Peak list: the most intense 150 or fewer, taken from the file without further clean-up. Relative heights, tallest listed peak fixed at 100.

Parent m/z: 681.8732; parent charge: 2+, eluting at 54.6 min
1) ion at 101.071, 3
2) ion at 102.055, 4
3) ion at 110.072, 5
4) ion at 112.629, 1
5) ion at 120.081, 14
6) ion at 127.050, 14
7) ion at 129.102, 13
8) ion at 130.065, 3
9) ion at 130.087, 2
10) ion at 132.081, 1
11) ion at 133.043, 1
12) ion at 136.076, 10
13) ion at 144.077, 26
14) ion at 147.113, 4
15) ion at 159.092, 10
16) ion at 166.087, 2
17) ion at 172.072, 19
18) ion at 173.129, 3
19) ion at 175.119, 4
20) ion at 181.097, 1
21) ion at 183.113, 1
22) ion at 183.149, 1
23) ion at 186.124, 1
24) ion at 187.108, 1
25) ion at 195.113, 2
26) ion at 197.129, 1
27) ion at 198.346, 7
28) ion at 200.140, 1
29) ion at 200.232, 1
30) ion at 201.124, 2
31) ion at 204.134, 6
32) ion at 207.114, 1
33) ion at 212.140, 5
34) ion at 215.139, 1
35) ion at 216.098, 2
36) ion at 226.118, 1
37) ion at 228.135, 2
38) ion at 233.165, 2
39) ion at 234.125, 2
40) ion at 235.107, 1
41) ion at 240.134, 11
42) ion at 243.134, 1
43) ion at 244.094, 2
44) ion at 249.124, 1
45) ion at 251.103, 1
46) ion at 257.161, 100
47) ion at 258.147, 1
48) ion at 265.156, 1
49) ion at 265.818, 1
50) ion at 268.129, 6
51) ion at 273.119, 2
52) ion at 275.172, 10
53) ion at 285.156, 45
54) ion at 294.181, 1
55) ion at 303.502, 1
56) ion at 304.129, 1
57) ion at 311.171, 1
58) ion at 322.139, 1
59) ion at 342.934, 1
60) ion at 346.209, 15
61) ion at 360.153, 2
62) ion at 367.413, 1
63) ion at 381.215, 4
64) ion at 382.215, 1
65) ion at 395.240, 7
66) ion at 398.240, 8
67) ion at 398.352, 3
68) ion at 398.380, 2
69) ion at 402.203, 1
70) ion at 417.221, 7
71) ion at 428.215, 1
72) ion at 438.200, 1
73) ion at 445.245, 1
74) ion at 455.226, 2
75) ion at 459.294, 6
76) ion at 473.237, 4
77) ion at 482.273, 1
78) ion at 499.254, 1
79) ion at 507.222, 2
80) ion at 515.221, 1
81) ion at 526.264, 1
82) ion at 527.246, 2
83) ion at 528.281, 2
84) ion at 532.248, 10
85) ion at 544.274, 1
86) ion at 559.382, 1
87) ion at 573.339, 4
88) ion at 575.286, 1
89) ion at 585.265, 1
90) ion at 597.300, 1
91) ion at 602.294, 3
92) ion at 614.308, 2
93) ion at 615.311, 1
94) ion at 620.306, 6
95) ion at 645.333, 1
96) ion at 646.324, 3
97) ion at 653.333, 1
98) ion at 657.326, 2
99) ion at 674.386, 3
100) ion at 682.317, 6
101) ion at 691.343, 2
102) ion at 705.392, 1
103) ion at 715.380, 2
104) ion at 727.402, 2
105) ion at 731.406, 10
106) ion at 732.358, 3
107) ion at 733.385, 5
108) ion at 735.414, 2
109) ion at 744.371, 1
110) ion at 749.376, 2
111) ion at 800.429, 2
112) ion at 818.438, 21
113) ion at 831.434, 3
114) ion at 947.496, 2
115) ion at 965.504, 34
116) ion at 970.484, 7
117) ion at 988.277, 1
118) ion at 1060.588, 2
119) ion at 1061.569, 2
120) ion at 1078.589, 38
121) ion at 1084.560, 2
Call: [+57.0215]-NILFSGTNIAAGK, probability 70%
Matched peaks: 120.081 imm. F; 129.102 y1-H2O; 130.087 y1-NH3; 144.077 a1; 147.113 y1; 172.072 b1; 186.124 y2-H2O; 187.108 y2-NH3; 200.140 int(NI-CO); 204.134 y2; 207.114 int(FS-CO); 216.098 int(TN); 228.135 int(NI); 235.107 int(FS); 257.161 a2; 258.147 y3-NH3; 268.129 b2-NH3; 273.119 int(GTN); 275.172 y3; 285.156 b2; 346.209 y4; 360.153 int(SGTN); 381.215 b3-NH3; 382.215 b3-NH3 isotope; 398.240 b3; 459.294 y5; 528.281 b4-NH3; 573.339 y6; 674.386 y7; 731.406 y8; 800.429 y9-H2O; 818.438 y9; 947.496 y10-H2O; 965.504 y10; 1060.588 y11-H2O; 1061.569 y11-NH3; 1078.589 y11

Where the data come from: Taxon: Schistosoma mansoni. The sample: material: esophageal fragment; time: adult, 45 days after mouse infection. The proteins were cleaved with trypsin.